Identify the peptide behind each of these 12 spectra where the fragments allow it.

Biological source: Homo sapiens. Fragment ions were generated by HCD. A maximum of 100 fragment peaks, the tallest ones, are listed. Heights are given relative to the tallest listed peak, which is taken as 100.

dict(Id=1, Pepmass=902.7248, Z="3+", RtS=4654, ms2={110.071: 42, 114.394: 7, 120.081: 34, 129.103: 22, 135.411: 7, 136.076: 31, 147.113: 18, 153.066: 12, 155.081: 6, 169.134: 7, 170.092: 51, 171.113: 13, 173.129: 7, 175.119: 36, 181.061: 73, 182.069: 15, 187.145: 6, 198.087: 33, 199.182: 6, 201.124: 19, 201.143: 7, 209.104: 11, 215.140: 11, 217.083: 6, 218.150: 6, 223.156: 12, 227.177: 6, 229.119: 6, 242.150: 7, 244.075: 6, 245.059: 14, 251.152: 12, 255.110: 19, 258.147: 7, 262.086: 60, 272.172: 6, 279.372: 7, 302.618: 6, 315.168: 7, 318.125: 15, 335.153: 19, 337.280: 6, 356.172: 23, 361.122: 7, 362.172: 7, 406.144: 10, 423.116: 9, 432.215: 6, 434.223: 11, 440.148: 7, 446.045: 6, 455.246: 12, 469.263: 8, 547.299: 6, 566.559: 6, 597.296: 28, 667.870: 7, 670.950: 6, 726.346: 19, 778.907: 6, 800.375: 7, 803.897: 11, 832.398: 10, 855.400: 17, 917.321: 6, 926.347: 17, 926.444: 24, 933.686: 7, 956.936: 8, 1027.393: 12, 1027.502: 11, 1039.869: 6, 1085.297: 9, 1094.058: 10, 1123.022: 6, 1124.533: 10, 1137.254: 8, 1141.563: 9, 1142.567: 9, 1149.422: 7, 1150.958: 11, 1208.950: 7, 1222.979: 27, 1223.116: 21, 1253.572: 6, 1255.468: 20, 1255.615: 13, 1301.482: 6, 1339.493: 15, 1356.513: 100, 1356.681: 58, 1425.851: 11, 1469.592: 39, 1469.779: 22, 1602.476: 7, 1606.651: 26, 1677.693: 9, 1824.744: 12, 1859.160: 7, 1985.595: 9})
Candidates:
1. NM[Oxidation]GSDFDVFAHITNNTAEEYVC[Carbamidomethyl]R: tentative, 60%
Assignments: 110.07 (imm H), 120.08 (imm F), 136.08 (imm Y), 175.12 (y1), 198.09 (b2-CH4SO), 209.10 (y3-NH3++), 244.08 (b2-H2O), 245.06 (b2-NH3), 255.11 (b3-CH4SO), 262.09 (b2), 318.13 (y2-NH3), 335.15 (y2), 406.14 (b4), 434.22 (y3), 597.30 (y4), 726.35 (y12-H2O++)

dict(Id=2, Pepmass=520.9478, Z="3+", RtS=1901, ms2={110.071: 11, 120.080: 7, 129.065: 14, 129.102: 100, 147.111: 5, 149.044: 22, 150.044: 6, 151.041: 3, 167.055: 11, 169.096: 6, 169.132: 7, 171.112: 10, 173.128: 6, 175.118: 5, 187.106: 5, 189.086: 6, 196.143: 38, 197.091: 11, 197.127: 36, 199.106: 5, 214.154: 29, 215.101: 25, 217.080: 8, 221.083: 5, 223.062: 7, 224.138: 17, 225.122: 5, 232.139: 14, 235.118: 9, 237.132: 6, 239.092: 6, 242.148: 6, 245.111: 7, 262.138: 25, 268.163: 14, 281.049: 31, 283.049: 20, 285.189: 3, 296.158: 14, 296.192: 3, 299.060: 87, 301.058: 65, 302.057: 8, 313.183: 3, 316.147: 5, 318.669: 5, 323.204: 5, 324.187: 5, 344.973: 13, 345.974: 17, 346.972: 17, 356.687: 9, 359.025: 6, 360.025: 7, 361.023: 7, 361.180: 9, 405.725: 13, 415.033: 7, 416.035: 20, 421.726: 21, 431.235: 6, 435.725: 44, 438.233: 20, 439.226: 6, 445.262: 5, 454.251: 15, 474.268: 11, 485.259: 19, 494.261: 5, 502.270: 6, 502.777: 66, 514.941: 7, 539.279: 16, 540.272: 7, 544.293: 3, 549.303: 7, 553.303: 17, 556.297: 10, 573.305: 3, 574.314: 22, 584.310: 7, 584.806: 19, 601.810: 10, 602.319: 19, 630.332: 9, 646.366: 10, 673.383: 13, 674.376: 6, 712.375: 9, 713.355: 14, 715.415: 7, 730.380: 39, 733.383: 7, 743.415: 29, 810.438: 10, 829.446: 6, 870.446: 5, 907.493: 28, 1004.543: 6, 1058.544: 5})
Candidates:
1. QIVDTPPHVAAGLKD: firm, 99%
Mods: none; Precursor error: -5.9 ppm; Protein's organism: Homo sapiens
Assignments: 110.07 (imm H), 214.15 (a2), 224.14 (b2-H2O), 225.12 (b2-NH3), 242.15 (b2), 245.11 (y2-NH3), 262.14 (y2), 296.16 (int TPP), 313.18 (int AAGL), 316.15 (int VDT), 323.20 (b3-H2O), 324.19 (b3-NH3), 405.73 (y8++), 431.24 (int PPHV), 435.73 (b8-H2O++), 438.23 (b4-H2O), 454.25 (y9++), 485.26 (b9-H2O++), 494.26 (b9++), 502.27 (int PPHVA), 502.78 (y10++), 514.94 (precursor-H2O+++), 539.28 (b5-H2O), 544.29 (y11-H2O++), 553.30 (y11++), 556.30 (b11-H2O++), 574.31 (y6), 584.81 (b12-H2O++), 601.81 (y12-H2O++), 673.38 (y7), 733.38 (b7-H2O), 810.44 (y8), 870.45 (b8-H2O), 907.49 (y9), 1004.54 (y10), 1058.54 (b10)

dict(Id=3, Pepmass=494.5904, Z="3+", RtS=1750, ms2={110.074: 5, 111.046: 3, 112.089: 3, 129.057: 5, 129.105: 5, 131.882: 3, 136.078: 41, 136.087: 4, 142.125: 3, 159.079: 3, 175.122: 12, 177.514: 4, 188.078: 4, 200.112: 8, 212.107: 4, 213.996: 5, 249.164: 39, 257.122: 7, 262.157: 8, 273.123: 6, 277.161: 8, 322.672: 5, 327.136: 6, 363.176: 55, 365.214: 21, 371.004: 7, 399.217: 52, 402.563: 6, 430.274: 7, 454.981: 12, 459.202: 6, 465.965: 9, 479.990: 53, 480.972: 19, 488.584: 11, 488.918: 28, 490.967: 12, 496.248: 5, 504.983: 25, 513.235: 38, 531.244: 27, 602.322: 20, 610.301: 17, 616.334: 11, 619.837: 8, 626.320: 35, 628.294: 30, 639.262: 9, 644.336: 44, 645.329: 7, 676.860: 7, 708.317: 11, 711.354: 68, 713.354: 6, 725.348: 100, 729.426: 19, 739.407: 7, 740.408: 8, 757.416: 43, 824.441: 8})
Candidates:
1. RYPNILPNDHSR: fair, 65%
Assignments: 110.07 (imm H), 136.08 (imm Y), 175.12 (y1), 200.11 (y3++), 363.18 (y6++), 399.22 (y3), 488.58 (precursor-H2O+++), 488.92 (precursor-NH3+++), 645.33 (b11-H2O++), 708.32 (y6-NH3), 740.41 (b6-NH3)

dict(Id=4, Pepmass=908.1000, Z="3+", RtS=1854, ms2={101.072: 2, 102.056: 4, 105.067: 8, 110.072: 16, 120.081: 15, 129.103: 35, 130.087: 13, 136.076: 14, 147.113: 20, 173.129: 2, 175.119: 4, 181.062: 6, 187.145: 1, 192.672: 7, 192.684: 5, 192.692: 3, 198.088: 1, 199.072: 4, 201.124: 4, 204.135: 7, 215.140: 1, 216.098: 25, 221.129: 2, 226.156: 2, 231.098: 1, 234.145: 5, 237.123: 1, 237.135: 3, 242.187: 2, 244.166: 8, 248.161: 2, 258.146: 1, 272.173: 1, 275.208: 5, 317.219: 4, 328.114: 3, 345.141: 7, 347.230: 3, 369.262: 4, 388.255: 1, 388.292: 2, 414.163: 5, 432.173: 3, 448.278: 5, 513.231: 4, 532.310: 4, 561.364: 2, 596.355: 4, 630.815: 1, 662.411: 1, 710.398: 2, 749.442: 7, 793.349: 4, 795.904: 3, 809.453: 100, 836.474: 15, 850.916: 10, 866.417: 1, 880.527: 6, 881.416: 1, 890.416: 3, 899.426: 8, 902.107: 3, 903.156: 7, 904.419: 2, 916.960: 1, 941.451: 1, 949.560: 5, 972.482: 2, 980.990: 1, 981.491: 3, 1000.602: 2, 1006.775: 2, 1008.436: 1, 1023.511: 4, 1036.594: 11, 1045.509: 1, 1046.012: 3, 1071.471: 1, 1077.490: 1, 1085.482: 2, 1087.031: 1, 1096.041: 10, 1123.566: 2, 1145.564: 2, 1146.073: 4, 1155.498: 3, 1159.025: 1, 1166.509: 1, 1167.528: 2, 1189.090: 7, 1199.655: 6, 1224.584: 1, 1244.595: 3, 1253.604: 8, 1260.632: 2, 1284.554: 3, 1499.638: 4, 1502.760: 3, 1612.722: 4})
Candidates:
1. SQESVTEQDSKDSTYSLSSTLTLSK via the M+1 peak: good, 90%
Mods: none
Assignments: 101.07 (imm Q), 102.06 (imm E), 129.10 (y1-H2O), 130.09 (y1-NH3), 136.08 (imm Y), 147.11 (y1), 198.09 (b2-H2O), 199.07 (b2-NH3), 216.10 (b2), 234.15 (y2), 328.11 (b3-NH3), 345.14 (b3), 347.23 (y3), 414.16 (b4-H2O), 432.17 (b4), 448.28 (y4), 513.23 (b5-H2O), 561.36 (y5), 662.41 (y6), 749.44 (y7), 836.47 (y8), 916.96 (y17++), 949.56 (y9), 972.48 (y18-NH3++), 980.99 (y18++), 981.49 (y18++ 13C), 1036.59 (y10), 1045.51 (y19++), 1046.01 (y19++ 13C), 1087.03 (y20-H2O++), 1096.04 (y20++), 1145.56 (y21++), 1146.07 (y21++ 13C), 1189.09 (y22++), 1199.66 (y11), 1244.60 (b23++), 1253.60 (y23++), 1502.76 (y14)

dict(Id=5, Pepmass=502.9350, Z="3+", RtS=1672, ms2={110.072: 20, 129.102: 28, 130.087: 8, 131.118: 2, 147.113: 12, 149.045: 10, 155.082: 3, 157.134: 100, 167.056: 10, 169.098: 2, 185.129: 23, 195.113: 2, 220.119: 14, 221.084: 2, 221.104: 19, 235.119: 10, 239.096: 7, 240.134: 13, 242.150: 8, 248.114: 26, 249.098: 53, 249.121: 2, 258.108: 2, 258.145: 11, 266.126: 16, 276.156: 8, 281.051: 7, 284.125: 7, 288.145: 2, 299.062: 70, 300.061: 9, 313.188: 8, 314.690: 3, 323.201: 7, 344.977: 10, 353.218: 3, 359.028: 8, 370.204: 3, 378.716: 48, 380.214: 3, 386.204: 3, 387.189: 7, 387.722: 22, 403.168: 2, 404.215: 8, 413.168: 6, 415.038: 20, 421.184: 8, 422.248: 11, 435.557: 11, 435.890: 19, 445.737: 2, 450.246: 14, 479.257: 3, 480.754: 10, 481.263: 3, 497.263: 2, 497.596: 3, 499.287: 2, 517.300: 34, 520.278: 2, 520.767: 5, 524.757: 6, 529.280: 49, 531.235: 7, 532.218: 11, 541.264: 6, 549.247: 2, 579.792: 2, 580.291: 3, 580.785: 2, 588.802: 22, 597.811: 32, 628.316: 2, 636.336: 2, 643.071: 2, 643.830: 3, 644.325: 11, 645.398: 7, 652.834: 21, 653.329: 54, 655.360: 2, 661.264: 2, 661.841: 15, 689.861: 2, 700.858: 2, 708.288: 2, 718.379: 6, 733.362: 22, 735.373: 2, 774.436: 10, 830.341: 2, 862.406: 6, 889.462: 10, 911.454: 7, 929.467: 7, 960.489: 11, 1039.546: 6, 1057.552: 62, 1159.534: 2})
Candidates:
1. AIQHPADEKLQEK: firm, 99%
Mods: none; Precursor error: -0.4 ppm; Protein's organism: Homo sapiens
Assignments: 110.07 (imm H), 129.10 (y1-H2O), 130.09 (y1-NH3), 147.11 (y1), 157.13 (a2), 169.10 (int PA), 185.13 (b2), 235.12 (int HP), 242.15 (int IQ), 258.11 (int QE), 258.15 (y2-H2O), 266.13 (int QH), 276.16 (y2), 284.13 (int PAD), 313.19 (b3), 314.69 (y5-NH3++), 323.20 (y5++), 378.72 (y6-H2O++), 386.20 (y3-H2O), 387.19 (y3-NH3), 387.72 (y6++), 404.22 (y3), 413.17 (int PADE), 421.18 (int HPAD), 422.25 (a4), 450.25 (b4), 479.26 (y12+++), 480.75 (y8++), 497.26 (precursor-NH3+++), 497.60 (precursor-NH3+++ 13C), 499.29 (y4-H2O), 517.30 (y4), 520.28 (y9-H2O++), 520.77 (y9-NH3++), 529.28 (y9++), 541.26 (int PADEK), 588.80 (y10-H2O++), 597.81 (y10++), 645.40 (y5), 652.83 (y11-H2O++), 653.33 (y11-NH3++), 661.84 (y11++), 718.38 (y12++), 733.36 (b7), 774.44 (y6), 862.41 (b8), 889.46 (y7), 1039.55 (y9-H2O), 1057.55 (y9)

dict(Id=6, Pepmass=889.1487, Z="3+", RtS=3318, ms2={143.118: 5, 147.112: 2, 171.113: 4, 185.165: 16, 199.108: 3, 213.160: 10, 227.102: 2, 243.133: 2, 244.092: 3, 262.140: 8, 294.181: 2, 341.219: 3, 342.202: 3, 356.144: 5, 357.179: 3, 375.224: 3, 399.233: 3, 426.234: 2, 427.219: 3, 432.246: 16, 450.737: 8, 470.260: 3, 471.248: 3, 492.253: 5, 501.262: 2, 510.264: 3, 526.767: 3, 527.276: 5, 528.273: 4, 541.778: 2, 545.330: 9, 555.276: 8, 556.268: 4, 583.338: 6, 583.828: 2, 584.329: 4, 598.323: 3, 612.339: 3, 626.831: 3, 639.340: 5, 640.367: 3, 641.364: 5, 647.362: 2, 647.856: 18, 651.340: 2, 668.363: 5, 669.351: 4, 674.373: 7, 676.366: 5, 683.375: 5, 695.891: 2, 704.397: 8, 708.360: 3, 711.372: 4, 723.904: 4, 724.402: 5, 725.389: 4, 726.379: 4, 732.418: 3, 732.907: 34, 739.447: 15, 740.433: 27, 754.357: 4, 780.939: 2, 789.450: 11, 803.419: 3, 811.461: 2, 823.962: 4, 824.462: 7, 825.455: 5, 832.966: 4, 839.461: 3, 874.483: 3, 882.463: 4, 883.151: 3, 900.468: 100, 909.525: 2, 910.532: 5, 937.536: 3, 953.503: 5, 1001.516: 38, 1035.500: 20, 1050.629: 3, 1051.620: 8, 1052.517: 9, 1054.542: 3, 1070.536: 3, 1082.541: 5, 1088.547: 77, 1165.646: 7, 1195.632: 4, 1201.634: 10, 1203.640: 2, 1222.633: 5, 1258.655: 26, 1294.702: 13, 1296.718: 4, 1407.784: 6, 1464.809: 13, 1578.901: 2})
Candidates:
1. VIQ[Deamidated]ELRPTLNELGISTPEELGLDK: fair, 70%
2. VIQELRPTLN[Deamidated]ELGISTPEELGLDK: speculative, 30%
Protein's organism: Homo sapiens
Assignments for the first candidate: 143.12 (int LG-CO), 147.11 (y1), 171.11 (int LG), 185.17 (a2), 199.11 (int PT), 213.16 (b2), 227.10 (int PE), 243.13 (int IQ[Deamidated]), 244.09 (int NE), 262.14 (y2), 342.20 (b3), 356.14 (int PEE), 357.18 (int LNE), 375.22 (y3), 399.23 (int ELR), 426.23 (int PTLN), 432.25 (y4), 450.74 (y8++), 470.26 (int LNEL), 471.25 (b4), 492.25 (y9-H2O++), 501.26 (y9++), 545.33 (y5), 555.28 (int PTLNE), 583.34 (b10++), 584.33 (b5), 639.34 (b11-NH3++), 647.86 (b11++), 668.36 (int PTLNEL), 674.37 (y6), 704.40 (b12++), 723.90 (b13-H2O++), 724.40 (b13-NH3++), 732.91 (b13++), 740.43 (b6), 780.94 (b14-NH3++), 789.45 (b14++), 803.42 (y7), 823.96 (b15-H2O++), 824.46 (b15-H2O++ 13C), 832.97 (b15++), 874.48 (b16-H2O++), 882.46 (y8-H2O), 883.15 (precursor-H2O+++), 900.47 (y8), 1001.52 (y9), 1051.62 (b9), 1070.54 (y10-H2O), 1088.55 (y10), 1201.63 (y11), 1258.66 (y12), 1294.70 (b11), 1407.78 (b12), 1464.81 (b13)

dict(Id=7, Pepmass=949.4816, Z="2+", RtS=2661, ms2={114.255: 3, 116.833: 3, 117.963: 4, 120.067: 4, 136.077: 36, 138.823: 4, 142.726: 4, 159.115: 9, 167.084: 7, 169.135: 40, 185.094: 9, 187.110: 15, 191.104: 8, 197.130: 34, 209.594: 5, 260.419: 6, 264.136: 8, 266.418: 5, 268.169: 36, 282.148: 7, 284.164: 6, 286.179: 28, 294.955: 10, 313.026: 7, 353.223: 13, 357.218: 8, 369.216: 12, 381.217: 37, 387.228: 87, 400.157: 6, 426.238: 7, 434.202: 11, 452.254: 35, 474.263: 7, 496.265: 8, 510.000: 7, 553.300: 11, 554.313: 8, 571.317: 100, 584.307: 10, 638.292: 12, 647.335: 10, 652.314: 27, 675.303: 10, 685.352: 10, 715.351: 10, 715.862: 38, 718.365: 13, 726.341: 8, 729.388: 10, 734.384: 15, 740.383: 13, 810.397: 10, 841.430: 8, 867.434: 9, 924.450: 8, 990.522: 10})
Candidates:
1. SVVASSATSSLSSYPSPVAT: firm, 98%
Mods: none; Precursor error: +8.9 ppm; Protein's organism: Homo sapiens
Assignments: 120.07 (y1), 136.08 (imm Y), 159.12 (a2), 167.08 (int PS-H2O), 169.14 (int PV-CO), 185.09 (int PS), 187.11 (b2), 191.10 (y2), 197.13 (int PV), 264.14 (int PSP-H2O), 268.17 (b3-H2O), 282.15 (int PSP), 284.16 (int SPV), 286.18 (b3), 357.22 (b4), 369.22 (y4-H2O), 381.22 (int PSPV), 387.23 (y4), 426.24 (b5-H2O), 452.25 (int PSPVA), 474.26 (y5), 553.30 (y6-H2O), 571.32 (y6), 584.31 (b7-H2O), 685.35 (b8-H2O), 734.38 (y7), 990.52 (b11)

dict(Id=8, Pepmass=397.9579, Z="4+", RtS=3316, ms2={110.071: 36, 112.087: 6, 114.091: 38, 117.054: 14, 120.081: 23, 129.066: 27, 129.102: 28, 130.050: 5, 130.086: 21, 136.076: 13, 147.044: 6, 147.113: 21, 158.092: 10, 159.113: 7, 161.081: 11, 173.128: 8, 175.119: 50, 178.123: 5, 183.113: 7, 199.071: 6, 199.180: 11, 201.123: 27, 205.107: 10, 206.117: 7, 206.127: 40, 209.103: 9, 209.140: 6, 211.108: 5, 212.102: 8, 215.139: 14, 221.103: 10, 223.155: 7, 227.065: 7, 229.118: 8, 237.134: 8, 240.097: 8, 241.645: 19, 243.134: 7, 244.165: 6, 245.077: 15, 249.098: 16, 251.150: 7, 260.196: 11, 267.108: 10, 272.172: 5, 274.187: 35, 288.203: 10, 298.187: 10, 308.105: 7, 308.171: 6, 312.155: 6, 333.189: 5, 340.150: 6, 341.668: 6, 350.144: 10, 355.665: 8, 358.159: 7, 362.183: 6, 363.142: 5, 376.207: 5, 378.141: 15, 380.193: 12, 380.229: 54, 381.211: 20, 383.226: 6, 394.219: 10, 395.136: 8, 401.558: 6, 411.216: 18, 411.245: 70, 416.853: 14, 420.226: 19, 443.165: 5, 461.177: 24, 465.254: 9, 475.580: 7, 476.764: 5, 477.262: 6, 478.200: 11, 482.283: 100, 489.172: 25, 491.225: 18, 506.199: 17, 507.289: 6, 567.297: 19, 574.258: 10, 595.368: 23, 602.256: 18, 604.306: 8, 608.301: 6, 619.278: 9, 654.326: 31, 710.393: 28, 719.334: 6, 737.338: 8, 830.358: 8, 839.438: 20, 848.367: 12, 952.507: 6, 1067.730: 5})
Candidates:
1. EQEHLLEDIAHVR: firm, 99%
Mods: none; Precursor error: +1.2 ppm; Protein's organism: Homo sapiens
Assignments: 110.07 (imm H), 112.09 (imm R-NH3), 158.09 (y1-NH3), 175.12 (y1), 206.13 (y3++), 240.10 (b2-H2O), 241.65 (y4++), 274.19 (y2), 298.19 (y5++), 308.17 (int AHV), 340.15 (int LED-H2O), 358.16 (int LED), 362.18 (int EHL-H2O), 380.19 (int EHL), 394.22 (y3-NH3), 401.56 (y10+++), 411.22 (y7-H2O++), 411.25 (y3), 420.23 (y7++), 465.25 (y4-NH3), 476.76 (y8++), 477.26 (y8++ 13C), 482.28 (y4), 506.20 (b4-H2O), 595.37 (y5), 619.28 (b5-H2O), 710.39 (y6), 839.44 (y7)

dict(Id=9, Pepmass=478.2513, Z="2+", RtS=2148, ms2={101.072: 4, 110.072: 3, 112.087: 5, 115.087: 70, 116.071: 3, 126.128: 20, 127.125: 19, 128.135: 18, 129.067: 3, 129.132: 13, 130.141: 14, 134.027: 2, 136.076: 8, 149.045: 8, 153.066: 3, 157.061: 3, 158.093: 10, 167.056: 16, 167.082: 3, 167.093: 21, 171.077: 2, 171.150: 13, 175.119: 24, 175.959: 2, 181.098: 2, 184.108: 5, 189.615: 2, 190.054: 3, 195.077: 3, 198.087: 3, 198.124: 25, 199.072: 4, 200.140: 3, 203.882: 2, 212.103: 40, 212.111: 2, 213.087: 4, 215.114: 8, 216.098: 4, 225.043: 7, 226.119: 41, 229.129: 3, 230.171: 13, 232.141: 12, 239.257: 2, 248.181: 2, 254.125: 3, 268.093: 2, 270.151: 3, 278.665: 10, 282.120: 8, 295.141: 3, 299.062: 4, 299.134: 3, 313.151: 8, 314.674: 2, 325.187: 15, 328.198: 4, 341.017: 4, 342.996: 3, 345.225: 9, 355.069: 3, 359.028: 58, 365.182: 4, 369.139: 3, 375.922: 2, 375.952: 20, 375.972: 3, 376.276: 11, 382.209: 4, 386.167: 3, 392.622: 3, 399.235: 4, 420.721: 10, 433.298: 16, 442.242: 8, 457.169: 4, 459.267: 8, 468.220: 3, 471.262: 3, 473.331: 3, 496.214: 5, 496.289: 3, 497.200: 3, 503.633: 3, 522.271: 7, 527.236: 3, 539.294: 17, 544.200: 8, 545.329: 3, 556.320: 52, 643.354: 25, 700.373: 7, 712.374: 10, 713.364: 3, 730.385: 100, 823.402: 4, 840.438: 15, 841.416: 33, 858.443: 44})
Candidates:
1. PQSSPNLGR: firm, 99%
Mods: none; Precursor error: -0.3 ppm; Protein's organism: Homo sapiens
Assignments: 101.07 (imm Q), 112.09 (imm R-NH3), 158.09 (y1-NH3), 175.12 (y1), 184.11 (int PN-CO), 198.09 (int QS-H2O), 198.12 (a2), 212.10 (int PN), 215.11 (y2-NH3), 216.10 (int QS), 226.12 (b2), 232.14 (y2), 270.15 (y5-NH3++), 278.67 (y5++), 295.14 (b3-H2O), 299.13 (int SPN), 313.15 (b3), 325.19 (int PNL), 328.20 (y3-NH3), 345.23 (y3), 382.21 (int PNLG), 386.17 (int SSPN), 420.72 (y8-H2O++), 442.24 (y4-NH3), 459.27 (y4), 539.29 (y5-NH3), 556.32 (y5), 643.35 (y6), 712.37 (y7-H2O), 713.36 (y7-NH3), 730.39 (y7), 840.44 (y8-H2O), 841.42 (y8-NH3), 858.44 (y8)

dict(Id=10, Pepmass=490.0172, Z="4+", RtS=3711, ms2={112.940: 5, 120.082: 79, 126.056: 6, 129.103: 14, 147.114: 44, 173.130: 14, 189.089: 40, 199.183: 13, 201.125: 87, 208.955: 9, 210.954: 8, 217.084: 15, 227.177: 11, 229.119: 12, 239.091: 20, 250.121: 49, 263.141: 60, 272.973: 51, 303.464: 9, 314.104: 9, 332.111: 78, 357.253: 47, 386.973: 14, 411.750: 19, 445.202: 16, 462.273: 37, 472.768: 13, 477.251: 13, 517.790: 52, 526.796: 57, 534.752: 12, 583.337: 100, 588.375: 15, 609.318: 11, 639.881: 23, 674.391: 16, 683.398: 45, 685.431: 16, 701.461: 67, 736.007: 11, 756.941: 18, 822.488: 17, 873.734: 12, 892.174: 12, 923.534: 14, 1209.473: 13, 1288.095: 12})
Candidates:
1. SEDLFSLIETHEAKPLK: firm, 99%
Mods: none; Precursor error: +9.8 ppm; Protein's organism: Homo sapiens
Assignments: 120.08 (imm F), 129.10 (y1-H2O), 147.11 (y1), 173.13 (int SL-CO), 189.09 (a2), 199.18 (int LI-CO), 201.13 (int SL), 217.08 (b2), 227.18 (int LI), 229.12 (int DL), 314.10 (b3-H2O), 332.11 (b3), 357.25 (y3), 411.75 (y7++), 445.20 (b4), 462.27 (y8++), 517.79 (y9-H2O++), 526.80 (y9++), 583.34 (y10++), 639.88 (y11++), 674.39 (y12-H2O++), 683.40 (y12++), 685.43 (y6), 822.49 (y7), 923.53 (y8)

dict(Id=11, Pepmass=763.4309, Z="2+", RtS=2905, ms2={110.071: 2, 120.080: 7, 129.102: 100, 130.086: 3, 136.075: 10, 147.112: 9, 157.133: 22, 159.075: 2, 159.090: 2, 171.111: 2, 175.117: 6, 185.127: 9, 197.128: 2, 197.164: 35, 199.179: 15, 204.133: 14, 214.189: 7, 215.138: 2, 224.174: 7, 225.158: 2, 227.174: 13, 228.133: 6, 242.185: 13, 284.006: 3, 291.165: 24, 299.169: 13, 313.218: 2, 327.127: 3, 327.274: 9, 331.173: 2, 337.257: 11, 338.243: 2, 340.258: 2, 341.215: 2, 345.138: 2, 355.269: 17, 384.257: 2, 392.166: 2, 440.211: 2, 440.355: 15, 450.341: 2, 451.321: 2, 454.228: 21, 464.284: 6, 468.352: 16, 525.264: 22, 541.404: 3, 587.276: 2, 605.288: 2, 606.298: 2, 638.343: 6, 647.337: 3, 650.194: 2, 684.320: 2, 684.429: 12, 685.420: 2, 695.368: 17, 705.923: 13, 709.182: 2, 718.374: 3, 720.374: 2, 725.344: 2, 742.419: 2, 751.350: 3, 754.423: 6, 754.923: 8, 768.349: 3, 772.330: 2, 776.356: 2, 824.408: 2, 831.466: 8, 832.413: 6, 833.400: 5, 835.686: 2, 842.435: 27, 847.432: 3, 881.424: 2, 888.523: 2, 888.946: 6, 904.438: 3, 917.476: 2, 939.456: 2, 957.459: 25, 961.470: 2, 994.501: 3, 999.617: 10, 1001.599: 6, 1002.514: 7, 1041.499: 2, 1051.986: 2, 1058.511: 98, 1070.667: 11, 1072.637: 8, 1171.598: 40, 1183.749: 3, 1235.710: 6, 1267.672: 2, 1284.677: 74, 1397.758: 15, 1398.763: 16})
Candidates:
1. KILITDFGLAYSGK: firm, 99%
Mods: none; Precursor error: -5.2 ppm; Protein's organism: Homo sapiens
Assignments: 120.08 (imm F), 129.10 (y1-H2O), 130.09 (y1-NH3), 136.08 (imm Y), 147.11 (y1), 157.13 (int LA-CO), 171.11 (int GL), 185.13 (int LA), 197.13 (int IT-H2O), 199.18 (int IL-CO), 204.13 (y2), 214.19 (a2), 215.14 (int IT), 224.17 (b2-H2O), 225.16 (b2-NH3), 227.17 (int IL), 242.19 (b2), 291.17 (y3), 327.27 (a3), 337.26 (b3-H2O), 338.24 (b3-NH3), 340.26 (int ILI), 355.27 (b3), 440.36 (a4), 450.34 (b4-H2O), 451.32 (b4-NH3), 454.23 (y4), 468.35 (b4), 525.26 (y5), 638.34 (y6), 684.43 (b6), 695.37 (y7), 754.42 (precursor-H2O++), 754.92 (precursor-NH3++), 842.44 (y8), 888.52 (b8), 939.46 (y9-H2O), 957.46 (y9), 1001.60 (b9), 1058.51 (y10), 1072.64 (b10), 1171.60 (y11), 1235.71 (b11), 1284.68 (y12), 1397.76 (y13), 1398.76 (y13 13C)

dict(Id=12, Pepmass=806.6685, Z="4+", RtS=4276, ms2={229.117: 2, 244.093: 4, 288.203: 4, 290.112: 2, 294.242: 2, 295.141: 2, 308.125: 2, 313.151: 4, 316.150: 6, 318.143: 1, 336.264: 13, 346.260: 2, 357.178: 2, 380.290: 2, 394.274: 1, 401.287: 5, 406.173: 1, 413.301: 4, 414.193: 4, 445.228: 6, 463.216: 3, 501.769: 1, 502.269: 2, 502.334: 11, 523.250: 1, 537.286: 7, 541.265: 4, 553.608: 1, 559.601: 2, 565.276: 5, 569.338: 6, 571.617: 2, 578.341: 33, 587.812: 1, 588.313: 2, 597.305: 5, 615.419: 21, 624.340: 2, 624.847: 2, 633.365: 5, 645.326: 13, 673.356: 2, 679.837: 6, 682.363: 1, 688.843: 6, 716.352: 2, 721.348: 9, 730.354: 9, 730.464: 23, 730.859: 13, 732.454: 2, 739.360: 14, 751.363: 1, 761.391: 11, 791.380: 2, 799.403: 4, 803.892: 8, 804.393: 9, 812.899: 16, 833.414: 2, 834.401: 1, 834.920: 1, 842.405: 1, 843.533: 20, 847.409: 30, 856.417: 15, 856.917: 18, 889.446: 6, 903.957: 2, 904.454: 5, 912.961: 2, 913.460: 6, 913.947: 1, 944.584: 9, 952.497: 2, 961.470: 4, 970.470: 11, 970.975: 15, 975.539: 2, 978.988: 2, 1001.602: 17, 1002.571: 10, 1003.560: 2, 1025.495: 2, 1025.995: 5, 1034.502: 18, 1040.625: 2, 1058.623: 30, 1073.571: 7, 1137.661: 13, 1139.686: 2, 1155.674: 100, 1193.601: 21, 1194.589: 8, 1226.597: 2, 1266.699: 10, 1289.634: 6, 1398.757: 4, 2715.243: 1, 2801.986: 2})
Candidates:
1. PC[Carbamidomethyl]RPLHQLATDSTFSLDQPGGTLDLTLIR via the M+1 peak: good, 90%
Mods: carbamidomethylation on C2; Protein's organism: Homo sapiens
Assignments: 229.12 (int LD), 244.09 (int DQ), 288.20 (y2), 313.15 (int PGGT), 316.15 (int SLD), 357.18 (int LDQ), 401.29 (y3), 414.19 (b3), 445.23 (b7++), 463.22 (int FSLD), 501.77 (b8++), 502.27 (b8++ 13C), 502.33 (y4), 537.29 (b9++), 541.27 (int PGGTLD), 569.34 (y11-H2O++), 578.34 (y11++), 587.81 (b10++), 588.31 (b10++ 13C), 615.42 (y5), 633.37 (y12-H2O++), 645.33 (b11++), 679.84 (b12-H2O++), 688.84 (b12++), 730.35 (b13-H2O++), 730.86 (b13-NH3++), 739.36 (b13++), 761.39 (b6), 803.89 (b14-H2O++), 804.39 (b14-NH3++), 812.90 (b14++), 843.53 (y7), 847.41 (b15-H2O++), 856.42 (b15++), 856.92 (b15++ 13C), 889.45 (b7), 903.96 (b16-H2O++), 904.45 (b16-NH3++), 912.96 (b16++), 913.46 (b16++ 13C), 944.58 (y8), 961.47 (b17-H2O++), 970.47 (b17++), 970.98 (b17++ 13C), 1001.60 (y9), 1025.50 (b18-H2O++), 1026.00 (b18-NH3++), 1034.50 (b18++), 1058.62 (y10), 1073.57 (b9), 1137.66 (y11-H2O), 1155.67 (y11), 1266.70 (y12-NH3), 1289.63 (b11), 1398.76 (y13)